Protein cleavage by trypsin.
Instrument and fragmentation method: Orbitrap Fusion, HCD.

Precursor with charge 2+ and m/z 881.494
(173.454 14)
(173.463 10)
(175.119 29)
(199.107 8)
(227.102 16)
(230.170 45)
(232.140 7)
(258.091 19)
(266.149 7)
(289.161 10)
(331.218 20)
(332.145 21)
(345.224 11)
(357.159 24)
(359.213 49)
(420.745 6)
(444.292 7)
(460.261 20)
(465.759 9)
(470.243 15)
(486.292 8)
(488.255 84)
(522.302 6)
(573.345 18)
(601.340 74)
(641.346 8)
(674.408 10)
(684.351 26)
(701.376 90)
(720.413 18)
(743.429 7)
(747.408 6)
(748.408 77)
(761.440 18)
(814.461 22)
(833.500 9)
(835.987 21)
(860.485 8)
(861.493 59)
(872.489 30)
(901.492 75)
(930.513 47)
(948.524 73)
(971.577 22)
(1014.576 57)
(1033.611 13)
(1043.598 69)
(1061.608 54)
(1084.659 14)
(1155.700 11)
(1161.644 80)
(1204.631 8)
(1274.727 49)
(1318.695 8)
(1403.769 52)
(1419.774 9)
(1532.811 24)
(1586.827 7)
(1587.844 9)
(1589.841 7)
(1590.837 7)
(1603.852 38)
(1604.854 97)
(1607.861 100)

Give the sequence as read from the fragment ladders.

Precursor record: m/z 881.494 | charge 2+ | neutral mass 1760.973 Da.

y ions read from the C-terminal end; the starting point is water plus a proton (19.018):
y1 175.119: +156.101 = R
y2 232.140: +57.021 = G
y3 345.224: +113.084 = L/I
y4 444.292: +99.068 = V
y6 701.376: +257.084 = possibly C(+57.02) + P, or E + Q (order not shown)
y7 814.461: +113.085 = L/I
y8 901.492: +87.031 = S
y9 1014.576: +113.084 = L/I
y10 1161.644: +147.068 = F
y11 1274.727: +113.083 = L/I
y12 1403.769: +129.042 = E
Subtract the last y ion from the whole peptide (MH+): 358.21 = E with the terminal +229.16

Starting from a proton (1.007), the b series reads from the N-terminus:
b1 359.213: +358.206 = E with the terminal +229.16
b2 488.255: +129.042 = E
b3 601.340: +113.085 = L/I
b4 748.408: +147.068 = F
b5 861.493: +113.085 = L/I
b6 948.524: +87.031 = S
b7 1061.608: +113.084 = L/I
b9 1318.695: +257.087 = possibly C(+57.02) + P, or E + Q (order not shown)

So far the sequence reads [TMT6plex]-EELFLSL(257.087 Da)VLGR, with masses in place of the unread parts. Leu and Ile weigh the same, so both are written L.

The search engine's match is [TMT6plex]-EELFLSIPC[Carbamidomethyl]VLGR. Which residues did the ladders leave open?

- PC[Carbamidomethyl]: calculated 257.083, observed 257.087
Its calculated mass is 1760.970 Da, and the precursor gives 1760.973.

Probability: 99%
What each peak is: 175.119 y(1), 230.170 intact tag, 232.140 y(2), 258.091 internal PC[Carbamidomethyl], 331.218 a(1), 345.224 y(3), 357.159 internal PC[Carbamidomethyl]V, 359.213 b(1), 444.292 y(4), 460.261 a(2), 470.243 b(2)-H2O, 488.255 b(2), 573.345 a(3), 601.340 b(3), 684.351 y(6)-NH3, 701.376 y(6), 720.413 a(4), 748.408 b(4), 814.461 y(7), 833.500 a(5), 861.493 b(5), 872.489 parent-H2O++, 901.492 y(8), 930.513 b(6)-H2O, 948.524 b(6), 1014.576 y(9), 1033.611 a(7), 1043.598 b(7)-H2O, 1061.608 b(7), 1161.644 y(10), 1274.727 y(11), 1318.695 b(9), 1403.769 y(12)